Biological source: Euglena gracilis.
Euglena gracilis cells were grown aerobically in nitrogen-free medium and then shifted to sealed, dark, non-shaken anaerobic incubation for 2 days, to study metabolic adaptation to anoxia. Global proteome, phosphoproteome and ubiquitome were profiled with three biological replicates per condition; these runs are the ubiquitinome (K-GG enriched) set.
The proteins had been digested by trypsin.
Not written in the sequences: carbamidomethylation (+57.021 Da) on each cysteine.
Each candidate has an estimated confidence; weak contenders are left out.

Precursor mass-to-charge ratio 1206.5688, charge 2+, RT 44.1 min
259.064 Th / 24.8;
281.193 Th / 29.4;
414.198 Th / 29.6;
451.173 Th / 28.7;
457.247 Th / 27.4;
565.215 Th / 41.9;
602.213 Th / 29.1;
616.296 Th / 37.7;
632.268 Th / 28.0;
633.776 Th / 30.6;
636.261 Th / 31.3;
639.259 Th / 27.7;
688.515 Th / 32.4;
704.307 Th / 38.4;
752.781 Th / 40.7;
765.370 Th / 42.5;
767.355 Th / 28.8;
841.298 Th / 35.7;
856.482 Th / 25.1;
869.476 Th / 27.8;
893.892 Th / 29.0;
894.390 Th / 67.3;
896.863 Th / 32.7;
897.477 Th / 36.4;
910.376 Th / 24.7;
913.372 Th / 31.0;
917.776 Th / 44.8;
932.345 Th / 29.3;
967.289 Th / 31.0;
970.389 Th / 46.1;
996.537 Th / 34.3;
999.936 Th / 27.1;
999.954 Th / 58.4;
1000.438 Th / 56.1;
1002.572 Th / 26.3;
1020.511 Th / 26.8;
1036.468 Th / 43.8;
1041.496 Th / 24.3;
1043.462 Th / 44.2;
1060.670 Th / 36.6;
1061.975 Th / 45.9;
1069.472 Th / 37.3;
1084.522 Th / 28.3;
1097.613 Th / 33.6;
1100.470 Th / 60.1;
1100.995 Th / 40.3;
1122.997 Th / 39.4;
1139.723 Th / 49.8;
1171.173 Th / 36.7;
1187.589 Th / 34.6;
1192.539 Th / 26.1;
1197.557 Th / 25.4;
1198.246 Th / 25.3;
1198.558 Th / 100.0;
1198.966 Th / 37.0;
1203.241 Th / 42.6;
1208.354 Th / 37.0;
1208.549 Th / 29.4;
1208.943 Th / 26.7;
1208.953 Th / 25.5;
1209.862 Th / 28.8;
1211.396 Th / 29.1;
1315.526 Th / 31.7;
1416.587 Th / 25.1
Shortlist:
* IVNSPCILVTGEYGWSANM[Oxidation]ER, probability 90%
Monoisotopic mass: 2411.1250 Da
Precursor mass error: -0.8 ppm
Intensity explained: 21%
Precursor neutral mass: 2411.123 Da
What each peak is:
ion	m/z
y4	565.215
y5	636.261
b7-NH3	767.355
a8	869.476
b8	897.477
b9	996.537
y17(2+)	999.954
y18(2+)	1043.462
b10	1097.613
y19(2+)	1100.470
prec-H2O(2+)	1197.557
y11	1315.526
y12	1416.587